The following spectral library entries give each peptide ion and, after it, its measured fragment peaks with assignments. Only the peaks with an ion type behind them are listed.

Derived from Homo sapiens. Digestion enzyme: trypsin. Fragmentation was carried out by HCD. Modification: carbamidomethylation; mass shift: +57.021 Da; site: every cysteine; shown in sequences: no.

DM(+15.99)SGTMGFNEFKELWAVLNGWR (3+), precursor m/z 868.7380
185.164	22	int. VL-CO
213.159	38	int. VL
244.092	19	int. NE
263.069	58	b2
418.218	19	y3
532.263	38	y4
645.347	47	y5
744.418	63	y6
815.451	100	y7
1001.528	87	y8
1049.018	18	y17++
1114.603	22	y9
1128.053	20	y19++
1128.563	32	y19++ iso1
1162.573	21	y20-H2O++
1171.570	57	y20++
1243.654	46	y10
1371.750	19	y11
Posterior probability: 0.99